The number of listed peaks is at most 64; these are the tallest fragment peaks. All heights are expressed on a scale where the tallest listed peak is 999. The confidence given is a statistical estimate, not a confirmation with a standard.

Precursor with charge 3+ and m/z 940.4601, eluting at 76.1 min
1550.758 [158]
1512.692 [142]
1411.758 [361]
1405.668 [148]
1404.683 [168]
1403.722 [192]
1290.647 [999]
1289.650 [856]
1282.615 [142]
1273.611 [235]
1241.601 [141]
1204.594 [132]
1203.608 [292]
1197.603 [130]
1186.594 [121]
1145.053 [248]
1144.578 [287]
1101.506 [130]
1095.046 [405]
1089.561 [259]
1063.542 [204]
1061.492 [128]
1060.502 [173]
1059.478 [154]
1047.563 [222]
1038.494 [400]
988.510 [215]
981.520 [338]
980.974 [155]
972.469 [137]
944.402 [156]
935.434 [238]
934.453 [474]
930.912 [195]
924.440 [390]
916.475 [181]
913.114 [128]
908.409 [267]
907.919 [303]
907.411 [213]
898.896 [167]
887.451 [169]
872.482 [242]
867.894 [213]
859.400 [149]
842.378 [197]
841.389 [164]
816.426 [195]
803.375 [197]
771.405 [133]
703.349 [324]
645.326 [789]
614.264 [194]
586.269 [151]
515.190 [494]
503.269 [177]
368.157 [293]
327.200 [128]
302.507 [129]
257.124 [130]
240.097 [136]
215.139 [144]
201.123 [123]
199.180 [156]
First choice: QQQM[Oxidation]VLDIIENSDPEFGAERDQIK, 99%
Molecular formula: C119H191N33O44S; Calculated mass: 2818.3443 Da; Share of listed intensity explained: 54%; Bonds covered: 12 of 23; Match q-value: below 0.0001; Observed mass: 2818.358 Da; Stretches of unproven order: Q3-M4, N11-S12, P14-E15, G17-K24
Matched peaks: b2-17 at 240.097 | b2 at 257.124 | b3-17 at 368.157 | b4-17 at 515.190 | b5-17 at 614.264 | y11(2+) at 645.326 | y6-17 at 771.405 | y14(2+) at 803.375 | b7-18 at 841.389 | b7-17 at 842.378 | b7 at 859.400 | y15(2+) at 867.894 | y8 at 916.475 | y16(2+) at 924.440 | precursor-18(3+) at 934.453 | b8 at 972.469 | y17(2+) at 980.974 | y18(2+) at 1038.494 | y9 at 1063.542 | y19(2+) at 1095.046 | y20(2+) at 1144.578 | b10-17 at 1197.603 | y22-17(2+) at 1273.611 | y11 at 1289.650 | y11 iso1 at 1290.647 | y12 at 1404.683 | b13-18 at 1512.692

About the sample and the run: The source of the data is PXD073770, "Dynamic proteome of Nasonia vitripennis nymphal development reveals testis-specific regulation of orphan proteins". Sample source (organism): Nasonia vitripennis. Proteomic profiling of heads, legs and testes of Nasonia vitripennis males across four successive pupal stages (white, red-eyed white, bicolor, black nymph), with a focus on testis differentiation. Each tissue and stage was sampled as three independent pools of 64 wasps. Protein cleavage by trypsin. The instrument used was Q Exactive HF.